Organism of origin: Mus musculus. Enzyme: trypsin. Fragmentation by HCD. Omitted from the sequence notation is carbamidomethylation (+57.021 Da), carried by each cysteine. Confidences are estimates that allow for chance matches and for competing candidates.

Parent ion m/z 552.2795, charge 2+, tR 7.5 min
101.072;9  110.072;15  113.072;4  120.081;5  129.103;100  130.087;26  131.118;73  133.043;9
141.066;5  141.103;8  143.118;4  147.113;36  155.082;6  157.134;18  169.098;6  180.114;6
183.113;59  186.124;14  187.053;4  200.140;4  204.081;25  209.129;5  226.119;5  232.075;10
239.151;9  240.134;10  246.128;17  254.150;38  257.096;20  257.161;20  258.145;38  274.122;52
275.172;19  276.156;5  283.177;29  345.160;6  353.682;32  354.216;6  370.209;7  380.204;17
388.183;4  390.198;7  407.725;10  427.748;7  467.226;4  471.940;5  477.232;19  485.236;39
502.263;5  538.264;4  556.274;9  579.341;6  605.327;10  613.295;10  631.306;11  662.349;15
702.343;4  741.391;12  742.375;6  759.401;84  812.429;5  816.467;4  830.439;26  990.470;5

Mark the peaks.
129.103 → y1-H2O
759.401 → y7
274.122 → b2
485.236 → int. PGKSD
258.145 → y2-NH3
147.113 → y1
283.177 → int. PGK
130.087 → y1-NH3
830.439 → y8
257.161 → y2-H2O
275.172 → y2
477.232 → y4
380.204 → y7^2+
246.128 → a2
662.349 → y6
741.391 → y7-H2O
613.295 → int. PGKSDQ
605.327 → y5
133.043 → Imm-C(cam)
101.072 → Imm-Q
370.209 → int. PGKS
390.198 → y3
345.160 → b3
354.216 → int. APGK
742.375 → y7-NH3
812.429 → y8-H2O
226.119 → int. APG
990.470 → y9
388.183 → int. GKSD

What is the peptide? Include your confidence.
LCAPGKSDQK
Reliability: firm, 99%
Other possibilities: nothing close

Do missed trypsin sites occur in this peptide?
Cleavage did not occur after K6; the total is 1.

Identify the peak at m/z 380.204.
m/z 380.204: y7^2+, the last 7 residues (PGKSDQK), charge 2+.